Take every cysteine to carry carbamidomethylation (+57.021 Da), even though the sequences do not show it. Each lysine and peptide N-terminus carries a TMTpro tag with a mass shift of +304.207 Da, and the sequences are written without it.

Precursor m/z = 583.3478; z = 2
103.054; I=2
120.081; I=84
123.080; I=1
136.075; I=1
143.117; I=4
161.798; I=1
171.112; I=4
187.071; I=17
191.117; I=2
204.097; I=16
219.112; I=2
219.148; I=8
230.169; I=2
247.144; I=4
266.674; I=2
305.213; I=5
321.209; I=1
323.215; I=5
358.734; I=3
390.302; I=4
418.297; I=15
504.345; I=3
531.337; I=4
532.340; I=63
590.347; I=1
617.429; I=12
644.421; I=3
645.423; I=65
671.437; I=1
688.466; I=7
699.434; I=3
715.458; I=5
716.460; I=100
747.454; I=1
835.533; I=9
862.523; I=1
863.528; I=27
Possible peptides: {"LNLAFVAN": "99%"}
Modifications: only the fixed ones; Formula: C48[13C]7H89N11[15N]2O14; Monoisotopic mass: 1164.6827 Da; Mass error: -1.5 ppm; Explained intensity: 93%; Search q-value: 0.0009; Precursor neutral mass: 1164.681 Da; Termini: one end was not made by the enzyme; Order not fixed by the main ion series: A7-N8
Peak assignments: 120.081 Imm-F | 143.117 internal VA-CO | 171.112 internal VA | 187.071 y2-NH3+ | 191.117 internal AF-CO | 204.097 y2+ | 219.112 internal AF | 219.148 internal FV-CO | 247.144 internal FV | 305.213 whole tag | 390.302 a1+ | 418.297 b1+ | 504.345 a2+ | 532.340 b2+ | 617.429 a3+ | 645.423 b3+ | 688.466 a4+ | 699.434 b4-NH3+ | 716.460 b4+ | 835.533 a5+ | 863.528 b5+

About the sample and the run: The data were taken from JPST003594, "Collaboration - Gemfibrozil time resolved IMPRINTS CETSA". Organism: Homo sapiens. Recorded for this sample: strain: PC3; fraction: 18. Cleavage enzyme: trypsin. The fragmentation method was HCD, and the measurements were made on Q Exactive.